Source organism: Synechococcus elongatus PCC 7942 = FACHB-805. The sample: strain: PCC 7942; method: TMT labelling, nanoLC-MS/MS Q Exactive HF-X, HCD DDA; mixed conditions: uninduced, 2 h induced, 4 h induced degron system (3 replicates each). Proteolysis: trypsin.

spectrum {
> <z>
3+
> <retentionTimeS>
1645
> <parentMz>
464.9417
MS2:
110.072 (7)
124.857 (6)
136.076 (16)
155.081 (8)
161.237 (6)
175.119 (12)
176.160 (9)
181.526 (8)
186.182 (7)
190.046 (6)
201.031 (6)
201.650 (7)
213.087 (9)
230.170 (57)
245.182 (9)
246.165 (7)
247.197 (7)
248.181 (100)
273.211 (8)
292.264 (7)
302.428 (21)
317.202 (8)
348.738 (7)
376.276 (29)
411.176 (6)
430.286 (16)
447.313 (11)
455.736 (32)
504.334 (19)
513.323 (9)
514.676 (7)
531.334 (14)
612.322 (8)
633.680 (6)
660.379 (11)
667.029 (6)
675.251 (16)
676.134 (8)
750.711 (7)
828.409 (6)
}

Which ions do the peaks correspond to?
230.170 is whole tag | 376.276 is y1 | 504.334 is y3 | 430.286 is b2 | 531.334 is b3 | 660.379 is b4 | 447.313 is y2 | 513.323 is b3-H2O | 317.202 is b1

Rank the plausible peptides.
* [TMT6plex]-SITEQTGAK[TMT6plex] (99%)

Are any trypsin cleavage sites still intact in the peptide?
No.

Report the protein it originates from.
Polyribonucleotide nucleotidyltransferase (pnp, Q31KE9), residues 587 to 595; the same sequence is also encoded elsewhere (other genes: 1).

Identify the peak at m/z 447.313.
Ion y2 is the peak at m/z 447.313: the last 2 residues (AK), charge 1+.

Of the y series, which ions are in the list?
y1, y2 and y3.